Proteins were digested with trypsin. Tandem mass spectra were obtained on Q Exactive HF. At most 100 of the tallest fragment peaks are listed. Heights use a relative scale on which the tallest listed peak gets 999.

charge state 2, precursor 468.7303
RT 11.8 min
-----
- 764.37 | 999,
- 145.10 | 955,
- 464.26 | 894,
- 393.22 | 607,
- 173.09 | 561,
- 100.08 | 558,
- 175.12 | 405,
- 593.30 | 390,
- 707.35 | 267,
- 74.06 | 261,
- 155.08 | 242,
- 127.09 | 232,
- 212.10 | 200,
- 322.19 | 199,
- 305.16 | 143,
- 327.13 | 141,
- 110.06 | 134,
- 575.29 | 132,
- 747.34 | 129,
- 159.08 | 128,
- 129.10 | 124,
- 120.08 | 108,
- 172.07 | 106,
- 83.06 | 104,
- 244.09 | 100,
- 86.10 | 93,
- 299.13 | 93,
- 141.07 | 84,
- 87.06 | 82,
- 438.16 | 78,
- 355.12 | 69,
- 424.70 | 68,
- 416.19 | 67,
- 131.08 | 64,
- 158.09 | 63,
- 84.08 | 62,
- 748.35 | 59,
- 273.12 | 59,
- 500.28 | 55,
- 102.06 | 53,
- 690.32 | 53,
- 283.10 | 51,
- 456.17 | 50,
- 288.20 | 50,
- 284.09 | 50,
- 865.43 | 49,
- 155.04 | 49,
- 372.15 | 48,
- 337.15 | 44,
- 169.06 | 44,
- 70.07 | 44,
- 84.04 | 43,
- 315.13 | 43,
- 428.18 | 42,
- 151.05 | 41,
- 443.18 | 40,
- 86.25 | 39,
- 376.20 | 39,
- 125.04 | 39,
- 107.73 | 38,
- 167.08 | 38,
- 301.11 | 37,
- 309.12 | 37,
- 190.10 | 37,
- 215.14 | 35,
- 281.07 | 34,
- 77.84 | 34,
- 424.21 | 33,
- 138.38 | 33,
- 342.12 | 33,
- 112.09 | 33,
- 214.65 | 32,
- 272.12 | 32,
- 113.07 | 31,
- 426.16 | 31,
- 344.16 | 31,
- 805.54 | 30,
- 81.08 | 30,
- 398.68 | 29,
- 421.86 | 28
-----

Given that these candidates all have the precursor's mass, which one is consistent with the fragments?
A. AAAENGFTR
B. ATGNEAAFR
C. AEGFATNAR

Answer B: ATGNEAAFR. Per candidate, the matched b and y ions number 2 for A, 9 for B and 2 for C.

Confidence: very high
Identified fragments:
175.12,y1
322.19,y2
393.22,y3
464.26,y4
593.30,y5
707.35,y6
764.37,y7
173.09,b2
344.16,b4
158.09,y1-NH3
305.16,y2-NH3
376.20,y3-NH3
575.29,y5-H2O
690.32,y6-NH3
747.34,y7-NH3
424.21,y8-H2O(2+)
424.70,y8-NH3(2+)
155.08,b2-H2O
212.10,b3-H2O
327.13,b4-NH3
456.17,b5-NH3
145.10,a2
131.08,int. TG-CO
141.07,int. TG-H2O
159.08,int. TG
172.07,int. GN
244.09,int. NE
272.12,int. EAA
273.12,int. TGN
283.10,int. GNE-H2O
301.11,int. GNE
315.13,int. NEA
372.15,int. GNEA
74.06,immonium T
84.04,immonium E-H2O
87.06,immonium N
102.06,immonium E
112.09,immonium R-NH3
120.08,immonium F